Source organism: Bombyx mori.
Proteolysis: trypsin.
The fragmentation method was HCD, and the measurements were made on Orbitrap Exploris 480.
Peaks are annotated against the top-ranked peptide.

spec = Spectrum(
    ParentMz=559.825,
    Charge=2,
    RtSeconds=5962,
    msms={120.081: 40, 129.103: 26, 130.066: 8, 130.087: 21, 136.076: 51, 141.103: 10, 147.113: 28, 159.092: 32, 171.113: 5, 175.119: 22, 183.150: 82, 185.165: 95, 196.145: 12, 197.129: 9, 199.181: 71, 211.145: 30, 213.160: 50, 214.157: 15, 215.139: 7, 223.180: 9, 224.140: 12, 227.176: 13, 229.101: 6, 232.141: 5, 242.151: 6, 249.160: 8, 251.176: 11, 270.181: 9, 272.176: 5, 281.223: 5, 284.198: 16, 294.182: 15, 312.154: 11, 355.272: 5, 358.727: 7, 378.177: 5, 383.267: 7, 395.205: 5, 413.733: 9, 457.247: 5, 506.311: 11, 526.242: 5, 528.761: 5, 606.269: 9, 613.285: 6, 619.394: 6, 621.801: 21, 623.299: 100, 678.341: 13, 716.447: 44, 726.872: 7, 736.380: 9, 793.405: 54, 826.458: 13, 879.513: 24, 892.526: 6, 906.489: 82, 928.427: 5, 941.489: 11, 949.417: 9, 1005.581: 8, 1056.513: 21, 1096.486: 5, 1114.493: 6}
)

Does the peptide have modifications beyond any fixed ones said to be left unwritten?
Nope.

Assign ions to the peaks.
623.299 (y5) | 185.165 (a2) | 906.489 (y8) | 183.150 (LP-CO internal) | 793.405 (y7) | 136.076 (Imm-Y) | 213.160 (b2) | 211.145 (LP internal) | 175.119 (y1) | 284.198 (LGL internal) | 312.154 (y5(2+)) | 270.181 (VLG internal) | 736.380 (y6) | 606.269 (y5-NH3) | 383.267 (b4) | 229.101 (PM internal) | 355.272 (a4) | 171.113 (LG internal) | 526.242 (y4) | 378.177 (y3-NH3) | 395.205 (y3) | 232.141 (y2)

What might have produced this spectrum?
LVLGLPMYGR, near certain
Likely interfering peptide: LIPLWDDNRVYFK, 3+, precursor 560.30. Ions: 147.113 (y1) | 227.176 (b2) | 294.182 (y2) | 457.247 (y3) | 826.458 (y6) | 941.489 (y7) | 1056.513 (y8)